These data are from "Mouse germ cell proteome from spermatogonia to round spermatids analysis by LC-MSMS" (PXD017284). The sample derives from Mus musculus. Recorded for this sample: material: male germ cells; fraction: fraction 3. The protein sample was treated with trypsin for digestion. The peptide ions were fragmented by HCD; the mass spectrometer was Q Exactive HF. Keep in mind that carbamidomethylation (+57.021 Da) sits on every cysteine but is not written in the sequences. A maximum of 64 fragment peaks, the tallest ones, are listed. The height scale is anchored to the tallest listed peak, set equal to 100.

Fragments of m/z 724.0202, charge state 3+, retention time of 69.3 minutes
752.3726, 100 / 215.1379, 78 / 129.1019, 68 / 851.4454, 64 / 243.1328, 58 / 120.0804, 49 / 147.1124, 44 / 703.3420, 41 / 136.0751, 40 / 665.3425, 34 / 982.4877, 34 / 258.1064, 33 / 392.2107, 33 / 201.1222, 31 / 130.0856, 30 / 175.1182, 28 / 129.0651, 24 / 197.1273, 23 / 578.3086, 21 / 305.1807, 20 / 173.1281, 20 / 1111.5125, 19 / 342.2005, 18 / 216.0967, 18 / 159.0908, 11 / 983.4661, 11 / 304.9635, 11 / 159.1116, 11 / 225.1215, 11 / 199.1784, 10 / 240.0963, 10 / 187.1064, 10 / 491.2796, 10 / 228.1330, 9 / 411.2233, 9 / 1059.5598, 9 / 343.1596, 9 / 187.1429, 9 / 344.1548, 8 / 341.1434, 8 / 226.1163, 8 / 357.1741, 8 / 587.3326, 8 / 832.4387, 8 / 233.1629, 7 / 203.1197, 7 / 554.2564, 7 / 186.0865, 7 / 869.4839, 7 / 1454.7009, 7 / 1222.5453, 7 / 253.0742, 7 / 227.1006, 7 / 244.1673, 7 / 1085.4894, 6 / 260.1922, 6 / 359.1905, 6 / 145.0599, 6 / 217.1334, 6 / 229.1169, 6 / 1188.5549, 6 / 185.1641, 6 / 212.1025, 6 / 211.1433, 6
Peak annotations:
147.11 → y1
305.18 → y3
392.21 → y4
491.28 → y5
578.31 → y6
665.34 → y7
752.37 → y8
851.45 → y9
982.49 → y10
1111.51 → y11
243.13 → b2
342.20 → b3
1188.55 → b12
129.10 → y1-H2O
130.09 → y1-NH3
201.12 → y2-NH3
1222.55 → y12-NH3
225.12 → b2-H2O
411.22 → b4-H2O
215.14 → a2
129.07 → int. GA
145.06 → int. SG
159.11 → int. VS-CO
187.11 → int. VS
216.10 → int. SGA
240.10 → int. QE-H2O
258.11 → int. QE
344.15 → int. SGAQ
Match: ELVSSTVSGAQEMVSSSVSSAK
Confidence: 0.99
Chemical formula: C88H152N24O37S; Calculated monoisotopic mass: 2169.0471 Da; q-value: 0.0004; Source protein: Perilipin-3 (Plin3, Q9DBG5); Precursor neutral mass: 2169.039 Da; Order not fixed by the main ion series: E1-L2, S4-Q11, S20-A21